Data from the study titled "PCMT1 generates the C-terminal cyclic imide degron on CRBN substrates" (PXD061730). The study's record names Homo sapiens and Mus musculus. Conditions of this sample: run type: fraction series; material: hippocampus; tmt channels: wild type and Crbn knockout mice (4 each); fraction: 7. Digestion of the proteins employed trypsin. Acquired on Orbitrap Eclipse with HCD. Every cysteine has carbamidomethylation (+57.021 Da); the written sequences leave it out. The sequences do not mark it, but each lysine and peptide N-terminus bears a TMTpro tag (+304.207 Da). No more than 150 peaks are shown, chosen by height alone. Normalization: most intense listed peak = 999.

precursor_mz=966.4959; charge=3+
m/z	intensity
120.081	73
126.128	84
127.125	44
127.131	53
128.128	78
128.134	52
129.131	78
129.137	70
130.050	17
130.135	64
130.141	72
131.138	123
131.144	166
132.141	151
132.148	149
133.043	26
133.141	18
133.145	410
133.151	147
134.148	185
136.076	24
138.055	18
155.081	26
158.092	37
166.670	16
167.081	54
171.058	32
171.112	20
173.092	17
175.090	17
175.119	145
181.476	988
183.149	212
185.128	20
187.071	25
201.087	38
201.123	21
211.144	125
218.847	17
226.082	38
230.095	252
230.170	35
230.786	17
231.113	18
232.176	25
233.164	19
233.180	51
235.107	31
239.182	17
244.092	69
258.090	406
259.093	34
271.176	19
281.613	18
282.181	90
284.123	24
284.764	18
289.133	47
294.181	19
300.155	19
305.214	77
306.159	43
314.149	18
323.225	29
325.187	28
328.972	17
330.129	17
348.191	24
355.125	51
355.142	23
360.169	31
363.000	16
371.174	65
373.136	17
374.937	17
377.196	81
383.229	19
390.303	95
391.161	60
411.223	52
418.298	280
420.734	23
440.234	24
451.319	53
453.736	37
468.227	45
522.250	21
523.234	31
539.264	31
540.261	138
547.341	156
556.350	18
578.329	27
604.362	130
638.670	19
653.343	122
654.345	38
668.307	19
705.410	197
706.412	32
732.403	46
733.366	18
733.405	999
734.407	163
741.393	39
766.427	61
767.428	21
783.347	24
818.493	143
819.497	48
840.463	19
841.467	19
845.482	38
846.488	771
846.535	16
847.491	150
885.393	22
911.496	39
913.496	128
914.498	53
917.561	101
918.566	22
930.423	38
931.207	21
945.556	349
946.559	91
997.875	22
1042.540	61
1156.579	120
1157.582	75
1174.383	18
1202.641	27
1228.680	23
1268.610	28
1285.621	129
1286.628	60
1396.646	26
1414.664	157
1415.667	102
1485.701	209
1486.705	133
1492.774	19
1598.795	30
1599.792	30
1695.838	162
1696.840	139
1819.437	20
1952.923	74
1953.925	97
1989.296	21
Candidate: LEGELVPCPLAEENEFILYAMR
P(correct): 0.99
Modifications: only the fixed ones | Bond coverage: 20 of 21 | Source protein: Sortilin-related receptor (Sorl1, O88307) | Residues: 745-766 | Protein's organism: Mus musculus | Order not fixed by the main ion series: P7-C8
Peak annotations:
mz,ion
120.081,Imm-F
126.128,reporter ion
127.125,reporter ion
127.131,reporter ion
128.128,reporter ion
128.134,reporter ion
129.131,reporter ion
129.137,reporter ion
130.135,reporter ion
130.141,reporter ion
131.138,reporter ion
131.144,reporter ion
132.141,reporter ion
132.148,reporter ion
133.043,Imm-C(cam)
133.141,reporter ion
133.145,reporter ion
133.151,reporter ion
134.148,reporter ion
136.076,Imm-Y
158.092,y1-17
173.092,AE-28 internal
175.119,y1
183.149,PL-28 internal
185.128,LA internal
187.071,EG internal
201.087,AE internal
211.144,PL internal
226.082,EN-18 internal
230.095,PC-28 internal
235.107,YA internal
244.092,EN internal
258.090,PC internal
259.093,EE internal
282.181,PLA internal
289.133,y2-17
300.155,GEL internal
305.214,whole tag
306.159,y2
330.129,AEE internal
348.191,LYA internal
355.125,EEN-18 internal
355.142,PCP internal
360.169,y3-17
371.174,CPL internal
373.136,EEN internal
377.196,y3
390.303,a1
391.161,NEF internal
411.223,PLAE internal
418.298,b1
468.227,PCPL internal
522.250,y4-18
523.234,y4-17
539.264,PCPLA internal
540.261,y4
547.341,b2
604.362,b3
653.343,y5
654.345,y5 iso1
668.307,PCPLAE internal
705.410,a4
706.412,a4 iso1
733.405,b4
734.407,b4 iso1
766.427,y6
767.428,y6 iso1
818.493,a5
819.497,a5 iso1
846.488,b5
847.491,b5 iso1
913.496,y7
914.498,y7 iso1
917.561,a6
918.566,a6 iso1
945.556,b6
946.559,b6 iso1
1042.540,y8
1156.579,y9
1157.582,y9 iso1
1202.641,b8
1285.621,y10
1286.628,y10 iso1
1396.646,y11-18
1414.664,y11
1415.667,y11 iso1
1485.701,y12
1486.705,y12 iso1
1598.795,y13
1599.792,y13 iso1
1695.838,y14
1696.840,y14 iso1
1952.923,y16
1953.925,y16 iso1